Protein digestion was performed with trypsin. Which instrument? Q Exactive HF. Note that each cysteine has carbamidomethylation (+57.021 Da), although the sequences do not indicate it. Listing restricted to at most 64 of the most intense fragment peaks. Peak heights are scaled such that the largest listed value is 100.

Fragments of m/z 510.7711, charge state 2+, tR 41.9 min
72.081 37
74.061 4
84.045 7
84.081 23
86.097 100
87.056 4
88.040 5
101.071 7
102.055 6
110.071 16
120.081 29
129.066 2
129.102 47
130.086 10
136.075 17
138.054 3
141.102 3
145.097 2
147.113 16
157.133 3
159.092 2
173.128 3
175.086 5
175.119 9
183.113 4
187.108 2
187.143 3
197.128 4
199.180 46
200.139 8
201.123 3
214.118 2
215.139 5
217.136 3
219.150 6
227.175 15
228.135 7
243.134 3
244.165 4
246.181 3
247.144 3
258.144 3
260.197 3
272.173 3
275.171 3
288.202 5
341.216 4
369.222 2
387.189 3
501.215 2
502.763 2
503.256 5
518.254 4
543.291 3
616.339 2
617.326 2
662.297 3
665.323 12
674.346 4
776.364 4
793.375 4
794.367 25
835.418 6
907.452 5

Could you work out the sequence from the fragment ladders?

Neutral precursor mass: 1019.528 Da, from m/z 510.7711 at charge 2+.

y ions read from the C-terminal end; the starting point is water plus a proton (19.018):
y1 147.113: +128.095 = K
y? 518.254: +371.141 = a gap that this step does not resolve
y? 665.323: +147.069 = F
y? 794.367: +129.044 = E
y? 907.452: +113.085 = L/I
Delta (MH+ - last y): 113.08 = L/I

b series, N-terminal residue first, counted from a proton (1.007):
b2 227.175: +226.168 = a gap consistent with L/I + L/I
b? 617.326: +390.151 = a gap that this step does not resolve
MH+ - H2O - last b ion: 385.20 = a gap that this step does not resolve

b 617.326 plus y 518.254 differs from the neutral mass plus two protons by 114.04 = N
b 617.326 plus y 147.113 differs from the neutral mass plus two protons by 257.10 = a gap consistent with A + W, or C(+57.02) + P, or E + Q

So far the sequence reads LLEFN<257.10>K, with masses in place of the unread parts. I and L are not distinguished.

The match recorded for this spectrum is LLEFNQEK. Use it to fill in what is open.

Gap 257.10 -> QE (257.101)
Its calculated mass is 1019.529 Da, and the precursor gives 1019.528.

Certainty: 99%
What each peak is:
* 86.10 = immonium L/I
* 129.10 = y1-H2O
* 199.18 = a2
* 120.08 = immonium F
* 794.37 = y6
* 84.08 = immonium K-NH3
* 147.11 = y1
* 227.18 = b2
* 665.32 = y5
* 130.09 = y1-NH3
* 84.05 = immonium E-H2O
* 101.07 = immonium Q
* 102.06 = immonium E
* 215.14 = int LE-CO
* 907.45 = y7
* 776.36 = y6-H2O
* 518.25 = y4
* 87.06 = immonium N
* 387.19 = y3-NH3
* 243.13 = int LE
* 258.14 = y2-H2O
* 617.33 = b5